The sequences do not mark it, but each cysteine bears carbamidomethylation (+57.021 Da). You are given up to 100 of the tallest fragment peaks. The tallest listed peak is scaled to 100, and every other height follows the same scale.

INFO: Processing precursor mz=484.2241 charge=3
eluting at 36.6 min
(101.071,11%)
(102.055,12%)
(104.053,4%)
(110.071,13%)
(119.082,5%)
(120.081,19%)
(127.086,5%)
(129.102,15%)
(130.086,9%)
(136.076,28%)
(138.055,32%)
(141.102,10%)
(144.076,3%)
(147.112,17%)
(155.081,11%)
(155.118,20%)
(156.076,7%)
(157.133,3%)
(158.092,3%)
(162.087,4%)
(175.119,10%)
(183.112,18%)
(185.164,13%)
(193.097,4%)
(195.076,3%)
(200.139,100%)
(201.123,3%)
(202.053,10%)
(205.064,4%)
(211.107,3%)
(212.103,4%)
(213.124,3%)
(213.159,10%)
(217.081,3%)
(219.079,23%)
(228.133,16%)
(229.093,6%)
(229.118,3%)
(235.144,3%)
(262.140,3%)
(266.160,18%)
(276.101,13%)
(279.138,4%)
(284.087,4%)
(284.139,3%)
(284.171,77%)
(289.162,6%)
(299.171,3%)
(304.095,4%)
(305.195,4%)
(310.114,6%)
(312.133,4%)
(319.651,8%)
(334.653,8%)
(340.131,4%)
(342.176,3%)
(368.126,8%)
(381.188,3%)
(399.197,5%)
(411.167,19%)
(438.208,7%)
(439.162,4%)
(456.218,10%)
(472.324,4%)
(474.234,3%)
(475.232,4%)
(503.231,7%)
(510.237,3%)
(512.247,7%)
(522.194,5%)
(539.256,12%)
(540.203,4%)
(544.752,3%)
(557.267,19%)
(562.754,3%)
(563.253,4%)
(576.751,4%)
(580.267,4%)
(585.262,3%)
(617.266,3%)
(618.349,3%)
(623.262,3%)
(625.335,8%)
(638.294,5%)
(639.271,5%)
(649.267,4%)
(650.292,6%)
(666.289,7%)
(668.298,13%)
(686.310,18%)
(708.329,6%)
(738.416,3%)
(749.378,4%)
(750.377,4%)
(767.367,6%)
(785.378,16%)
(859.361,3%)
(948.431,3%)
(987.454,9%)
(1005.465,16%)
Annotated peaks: 200.139 is a_2, 284.171 is y_2, 136.076 is Y immonium, 219.079 is int AM[+15.9949], 557.267 is y_5, 266.160 is y_2-H2O, 686.310 is y_6, 147.112 is y_1, 228.133 is b_2, 1005.465 is y_9, 785.378 is y_7, 129.102 is y_1-H2O, 110.071 is H immonium, 276.101 is int AM[+15.9949]G, 668.298 is y_6-H2O, 539.256 is y_5-H2O, 102.055 is E immonium, 456.218 is y_4, 987.454 is y_9-H2O, 130.086 is y_1-NH3, 334.653 is y_6-H2O 2+, 368.126 is int M[+15.9949]GY, 666.289 is b_6, 503.231 is b_5, 438.208 is y_4-H2O, 767.367 is y_7-H2O, 310.114 is int GN[+0.9840]H, 638.294 is a_6, 399.197 is y_3, 475.232 is a_5, 439.162 is int AM[+15.9949]GY, 576.751 is y_10 2+, 104.053 is M immonium, 205.064 is int M[+15.9949]G, 649.267 is b_6-NH3, 279.138 is y_5 2+, 299.171 is b_3, 544.752 is y_10-CH4SO 2+, 381.188 is y_3-H2O, 229.118 is int VE, 201.123 is int VE-CO, 211.107 is b_2-NH3, 948.431 is y_8
Rank 1: NIAM[+15.9949]GYVETGN[+0.9840]HK, 99%
Mods: oxidation on M4 and deamidation on N11
Molecular formula: C61H95N17O22S
Calculated monoisotopic mass: 1449.6558 Da
Precursor error: -3.7 ppm
Matched intensity: 60%
Protein: Aminomethyltransferase, mitochondrial (AXG93_1474s1190, A0A176WBQ4)
Neutral mass: 1449.650 Da
Residues the ladder does not order: N1-I2

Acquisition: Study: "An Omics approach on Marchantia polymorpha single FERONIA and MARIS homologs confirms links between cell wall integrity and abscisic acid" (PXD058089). This one is from Marchantia polymorpha. Sample details: run type: fraction series; material: thallus with rhizoids; pooled conditions: Tak-1, Tak-2, Mpfer-1, Mpmri-1; extract: strong cation exchange fractionation; fraction: SCX fraction 6. Digestion protease: trypsin. The mass spectrometer used was Q Exactive Plus, with HCD as the fragmentation method.